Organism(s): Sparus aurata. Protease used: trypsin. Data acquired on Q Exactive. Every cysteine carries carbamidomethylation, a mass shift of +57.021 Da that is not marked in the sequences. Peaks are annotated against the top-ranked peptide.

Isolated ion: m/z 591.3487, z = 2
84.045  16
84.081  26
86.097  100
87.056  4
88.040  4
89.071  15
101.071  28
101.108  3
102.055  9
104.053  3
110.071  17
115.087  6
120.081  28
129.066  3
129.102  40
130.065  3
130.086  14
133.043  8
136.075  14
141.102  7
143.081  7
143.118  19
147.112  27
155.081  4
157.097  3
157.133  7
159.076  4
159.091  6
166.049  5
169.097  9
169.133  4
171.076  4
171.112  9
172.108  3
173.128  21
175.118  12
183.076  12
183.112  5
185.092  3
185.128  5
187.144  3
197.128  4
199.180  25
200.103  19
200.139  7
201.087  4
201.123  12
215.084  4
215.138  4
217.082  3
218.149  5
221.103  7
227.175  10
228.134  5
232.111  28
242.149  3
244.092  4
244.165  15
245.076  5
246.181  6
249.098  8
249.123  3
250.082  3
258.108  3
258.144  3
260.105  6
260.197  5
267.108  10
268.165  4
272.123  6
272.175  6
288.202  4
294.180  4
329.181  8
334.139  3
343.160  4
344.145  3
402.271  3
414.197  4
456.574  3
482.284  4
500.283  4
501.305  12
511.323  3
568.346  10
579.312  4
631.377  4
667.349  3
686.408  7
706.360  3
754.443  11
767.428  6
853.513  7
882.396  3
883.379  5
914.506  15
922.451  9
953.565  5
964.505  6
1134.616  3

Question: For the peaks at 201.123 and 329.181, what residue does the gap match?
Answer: The spacing of 128.058 matches glutamine (Q), whose residue mass is 128.059.

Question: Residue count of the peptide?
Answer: 12 residues long.

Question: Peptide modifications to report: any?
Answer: Nope.

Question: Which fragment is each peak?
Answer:
- 84.045: immonium Q-NH3
- 84.081: immonium K-NH3
- 86.097: immonium L/I
- 101.071: immonium Q
- 101.108: immonium K
- 129.102: y1-H2O
- 130.086: y1-NH3
- 147.112: y1
- 173.128: a2
- 183.112: b2-H2O
- 201.123: b2
- 244.165: y2
- 268.165: internal PGL
- 329.181: b3
- 482.284: y10-H2O(2+)
- 511.323: y5
- 568.346: y6
- 754.443: y8
- 853.513: y9

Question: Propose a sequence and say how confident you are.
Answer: {"SLQVSVGPGLPK": 0.99}